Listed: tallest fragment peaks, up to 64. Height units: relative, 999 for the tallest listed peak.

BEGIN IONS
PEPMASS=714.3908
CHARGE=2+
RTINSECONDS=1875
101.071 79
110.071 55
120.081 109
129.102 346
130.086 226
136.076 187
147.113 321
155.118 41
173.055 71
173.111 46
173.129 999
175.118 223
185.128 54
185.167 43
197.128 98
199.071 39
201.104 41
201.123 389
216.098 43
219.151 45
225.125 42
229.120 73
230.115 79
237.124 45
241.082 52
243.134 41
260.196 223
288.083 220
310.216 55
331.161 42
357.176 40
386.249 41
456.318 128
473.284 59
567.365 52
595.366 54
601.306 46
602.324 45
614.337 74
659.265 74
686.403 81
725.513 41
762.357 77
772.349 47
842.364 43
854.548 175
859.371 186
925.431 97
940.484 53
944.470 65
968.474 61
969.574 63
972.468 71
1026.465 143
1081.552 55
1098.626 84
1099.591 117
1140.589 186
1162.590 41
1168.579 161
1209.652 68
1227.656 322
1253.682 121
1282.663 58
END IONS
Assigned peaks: 147.113 (y1), 260.196 (y2), 456.318 (y4), 725.513 (y6), 854.548 (y7), 969.574 (y8), 1098.626 (y9), 1227.656 (y10), 614.337 (y10++), 201.123 (b2), 859.371 (b7), 972.468 (b8), 1168.579 (b10), 129.102 (y1-H2O), 130.086 (y1-NH3), 1209.652 (y10-H2O), 842.364 (b7-NH3), 173.129 (a2), 944.470 (a8), 1140.589 (a10), 197.128 (internal PV), 229.120 (internal VE), 310.216 (internal IPV)
Matches:
1) TVEEDERIPVLK [99%]
Modified residues: none
Elemental formula: C62H106N16O22
Precursor mass error: +0.2 ppm
Matched intensity: 60%
Cleavages seen: 9 of 11

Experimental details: How were the ions fragmented? By HCD. Source: synthetic peptides.